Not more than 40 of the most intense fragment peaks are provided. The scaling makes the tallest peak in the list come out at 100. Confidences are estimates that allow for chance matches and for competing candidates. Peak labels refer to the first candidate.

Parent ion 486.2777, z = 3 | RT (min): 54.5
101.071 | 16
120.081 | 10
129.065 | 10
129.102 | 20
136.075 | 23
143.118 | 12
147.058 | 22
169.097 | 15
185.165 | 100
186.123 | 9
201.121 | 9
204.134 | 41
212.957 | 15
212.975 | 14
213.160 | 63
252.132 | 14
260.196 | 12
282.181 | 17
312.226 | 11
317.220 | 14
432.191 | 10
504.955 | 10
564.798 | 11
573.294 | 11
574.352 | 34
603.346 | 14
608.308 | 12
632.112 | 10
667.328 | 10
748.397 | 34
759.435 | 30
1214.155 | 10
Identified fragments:
204.134	y2+
317.220	y3+
574.352	y6+
748.397	y7+
573.294	y11++
213.160	b2+
312.226	b3+
129.102	y1-H2O+
186.123	y2-H2O+
564.798	y11-NH3++
185.165	a2+
169.097	int. PA
201.121	int. SL
432.191	int. C(+71.04)GSL
101.071	immonium Q
Candidate: LVVPATQC(+71.04)GSLIGK - high, 90%
PTMs: propionamide on C8
Elemental formula: C64H113N17O19S
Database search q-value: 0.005
Protein: Poly(rC)-binding protein 1 (PCBP1, Q5E9A3)
Position in protein: 102-115
Species: Bos taurus

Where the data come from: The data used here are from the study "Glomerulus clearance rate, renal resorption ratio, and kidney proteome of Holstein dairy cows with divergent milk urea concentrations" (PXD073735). Taxon: Bos taurus. The sample: strain: German Holstein; material: kidney cortex and medulla; medium: total mixed ration, 15% crude protein. Enzymatic digestion was performed using trypsin. Instrument for these spectra: Q Exactive HF.